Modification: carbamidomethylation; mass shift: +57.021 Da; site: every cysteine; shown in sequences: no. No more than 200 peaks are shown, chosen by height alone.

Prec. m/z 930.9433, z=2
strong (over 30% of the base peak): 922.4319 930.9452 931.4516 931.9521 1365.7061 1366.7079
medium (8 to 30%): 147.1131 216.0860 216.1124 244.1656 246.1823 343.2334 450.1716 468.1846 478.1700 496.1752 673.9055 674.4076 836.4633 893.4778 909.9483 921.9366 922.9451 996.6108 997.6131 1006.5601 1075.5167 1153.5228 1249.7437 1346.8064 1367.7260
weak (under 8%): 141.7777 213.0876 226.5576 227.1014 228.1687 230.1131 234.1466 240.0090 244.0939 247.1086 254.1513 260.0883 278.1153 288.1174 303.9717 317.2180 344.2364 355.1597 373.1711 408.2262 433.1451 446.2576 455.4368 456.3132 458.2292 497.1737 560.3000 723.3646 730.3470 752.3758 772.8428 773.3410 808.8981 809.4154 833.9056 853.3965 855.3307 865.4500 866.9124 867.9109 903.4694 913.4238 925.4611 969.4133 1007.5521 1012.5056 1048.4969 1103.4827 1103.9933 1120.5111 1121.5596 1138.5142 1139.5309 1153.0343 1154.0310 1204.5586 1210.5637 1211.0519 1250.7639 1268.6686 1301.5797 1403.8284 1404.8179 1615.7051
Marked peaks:
m/z 931.4516: p^2+i
m/z 930.9452: p^2
m/z 931.9521: p^2+2i
m/z 1365.7061: y12
m/z 1366.7079: y12+i
m/z 922.4319: p-18^2+i
m/z 921.9366: p-18^2
m/z 496.1752: b4
m/z 468.1846: a4
m/z 147.1131: y1
m/z 478.1700: b4-18
m/z 1006.5601: y9
m/z 893.4778: y8
m/z 836.4633: y7
m/z 246.1823: y2
m/z 808.8981: y14^2
m/z 317.2180: y3
m/z 560.3000: y5
m/z 772.8428: b13^2
m/z 723.3646: y6
m/z 1301.5797: b11
m/z 855.3307: b7
m/z 497.1737: b4+i
m/z 1138.5142: b10
m/z 1615.7051: b14
m/z 1268.6686: y11
m/z 1120.5111: b10-18
m/z 446.2576: y4
m/z 773.3410: b13^2+i
m/z 228.1687: y2-18
Likeliest peptide: EDNHPFDLGLYNEAVK, probability 99%
Modified residues: none | Precursor error: +1.6 ppm | Intensity explained: 54% | Bond coverage: 12 of 15 | Taxon: Bos taurus

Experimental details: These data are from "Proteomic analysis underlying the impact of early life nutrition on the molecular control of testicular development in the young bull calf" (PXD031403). Species sampled: Bos taurus. Conditions of this sample: material: testes parenchyma. Digested with trypsin. The spectra come from Q Exactive, and fragmentation was by HCD.